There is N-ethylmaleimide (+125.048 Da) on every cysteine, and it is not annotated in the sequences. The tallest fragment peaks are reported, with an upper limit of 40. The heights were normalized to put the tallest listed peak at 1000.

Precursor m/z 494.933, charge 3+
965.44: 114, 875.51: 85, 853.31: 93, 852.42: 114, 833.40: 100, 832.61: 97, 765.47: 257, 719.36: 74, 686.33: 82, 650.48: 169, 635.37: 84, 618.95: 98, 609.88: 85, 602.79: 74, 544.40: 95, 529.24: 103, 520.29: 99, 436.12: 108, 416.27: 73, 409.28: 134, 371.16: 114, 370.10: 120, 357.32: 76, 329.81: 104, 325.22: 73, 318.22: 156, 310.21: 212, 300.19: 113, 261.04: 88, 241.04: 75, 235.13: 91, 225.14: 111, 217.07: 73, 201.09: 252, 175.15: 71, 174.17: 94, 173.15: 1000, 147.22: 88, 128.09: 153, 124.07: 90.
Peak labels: a2 = 173.15, y6 = 765.47, b2 = 201.09, y2 = 310.21, y5 = 650.48, y3 = 409.28, y8 = 965.44, y7 = 852.42, b8 = 833.40, y4-NH3 = 520.29, y1 = 147.22
Candidate peptides:
1) SLLGM(+15.99)LSDLQVYK (high)
Modified residues: oxidation on M5
Chemical formula: C66H111N15O21S
Calculated monoisotopic mass: 1481.7800 Da
Cleavages seen: 8 of 12
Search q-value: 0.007
Observed mass: 1481.777 Da
Residues whose order the peaks leave open: S1-L2, L3-M5, L9-Q10

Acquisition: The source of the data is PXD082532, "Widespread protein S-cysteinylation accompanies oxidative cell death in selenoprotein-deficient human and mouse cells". The study covers Homo sapiens and Mus musculus. Sample details: extract: in-gel tryptic digest. Enzymatic digestion was performed using trypsin. These are HCD spectra acquired on Orbitrap Fusion Lumos. Low-resolution MS/MS; allow 0.5 m/z on fragment masses.